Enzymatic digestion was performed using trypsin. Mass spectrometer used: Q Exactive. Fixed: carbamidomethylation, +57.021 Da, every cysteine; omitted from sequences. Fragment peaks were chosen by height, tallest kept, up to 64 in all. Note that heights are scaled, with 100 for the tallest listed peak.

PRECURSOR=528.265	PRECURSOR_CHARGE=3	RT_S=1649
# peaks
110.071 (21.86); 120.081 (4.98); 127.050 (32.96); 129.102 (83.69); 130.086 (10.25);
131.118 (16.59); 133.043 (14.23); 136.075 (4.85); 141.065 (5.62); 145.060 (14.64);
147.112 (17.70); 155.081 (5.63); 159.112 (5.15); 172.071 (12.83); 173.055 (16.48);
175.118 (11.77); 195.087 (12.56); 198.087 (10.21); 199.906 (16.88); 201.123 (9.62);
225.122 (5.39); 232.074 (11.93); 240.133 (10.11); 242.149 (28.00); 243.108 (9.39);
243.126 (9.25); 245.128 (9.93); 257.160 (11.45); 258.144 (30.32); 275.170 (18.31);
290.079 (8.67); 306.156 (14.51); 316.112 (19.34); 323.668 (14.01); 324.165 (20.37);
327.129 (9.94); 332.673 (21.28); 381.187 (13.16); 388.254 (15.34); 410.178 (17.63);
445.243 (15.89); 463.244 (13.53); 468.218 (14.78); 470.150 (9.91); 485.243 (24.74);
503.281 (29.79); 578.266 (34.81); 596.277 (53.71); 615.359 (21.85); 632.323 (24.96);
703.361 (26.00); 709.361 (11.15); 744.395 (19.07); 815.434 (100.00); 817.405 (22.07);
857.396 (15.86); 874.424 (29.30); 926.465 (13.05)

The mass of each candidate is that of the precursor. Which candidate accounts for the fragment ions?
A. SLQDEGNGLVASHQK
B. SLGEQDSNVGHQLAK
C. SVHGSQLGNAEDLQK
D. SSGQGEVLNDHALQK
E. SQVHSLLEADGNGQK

Final answer: C, SVHGSQLGNAEDLQK. In terms of matched b and y ions, the counts are 3 for A, 3 for B, 13 for C, 3 for D and 2 for E.

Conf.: confident
Annotated peaks:
y1-H2O+: 129.10
b6+: 596.28
b6-H2O+: 578.27
y2-NH3+: 258.14
y4+: 503.28
y8+: 874.42
y6+: 703.36
y5+: 632.32
y7+: 817.41
H immonium: 110.07
b3+: 324.17
int AED: 316.11
y2+: 275.17
y1+: 147.11
int HGSQ: 410.18
y8-NH3+: 857.40
y3+: 388.25
b5+: 468.22
b3-H2O+: 306.16
b4+: 381.19
y2-H2O+: 257.16
b7+: 709.36
y1-NH3+: 130.09
int GNA: 243.11
a2+: 159.11